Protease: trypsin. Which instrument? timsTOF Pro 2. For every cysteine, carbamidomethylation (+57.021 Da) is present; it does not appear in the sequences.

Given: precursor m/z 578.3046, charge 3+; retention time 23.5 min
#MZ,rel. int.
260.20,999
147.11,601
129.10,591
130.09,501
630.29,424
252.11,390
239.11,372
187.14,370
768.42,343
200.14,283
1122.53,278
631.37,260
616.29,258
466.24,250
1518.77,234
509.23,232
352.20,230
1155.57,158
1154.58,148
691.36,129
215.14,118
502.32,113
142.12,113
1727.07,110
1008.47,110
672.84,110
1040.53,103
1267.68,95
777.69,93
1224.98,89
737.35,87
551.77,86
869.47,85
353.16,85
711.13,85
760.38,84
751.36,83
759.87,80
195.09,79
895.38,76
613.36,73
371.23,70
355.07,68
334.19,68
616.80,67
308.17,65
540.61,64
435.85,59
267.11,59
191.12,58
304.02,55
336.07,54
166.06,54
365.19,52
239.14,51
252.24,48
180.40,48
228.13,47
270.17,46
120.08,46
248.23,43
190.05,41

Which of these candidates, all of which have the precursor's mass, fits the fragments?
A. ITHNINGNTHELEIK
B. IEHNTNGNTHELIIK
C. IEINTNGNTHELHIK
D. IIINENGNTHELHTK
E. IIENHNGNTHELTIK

The answer is ITHNINGNTHELEIK, option A.

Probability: 99%
Assignments: y1 (147.11) | y2 (260.20) | y4 (502.32) | y5 (631.37) | y6 (768.42) | y7 (869.47) | y9 (1040.53) | y10 (1154.58) | y11 (1267.68) | y12^2+ (691.36) | y13 (1518.77) | y13^2+ (759.87) | y14^3+ (540.61) | b2 (215.14) | b3 (352.20) | b4 (466.24) | b10^2+ (551.77) | b11^2+ (616.29) | b12^2+ (672.84) | b13^2+ (737.35) | y1-H2O (129.10) | y1-NH3 (130.09) | y3-H2O (371.23) | y5-H2O (613.36) | y13-NH3^2+ (751.36) | b3-H2O (334.19) | a2 (187.14) | int NI-CO (200.14) | int NI (228.13) | int TH (239.11) | int HN (252.11) | int HE (267.11) | int THN (353.16) | int HNI (365.19) | int HELE (509.23)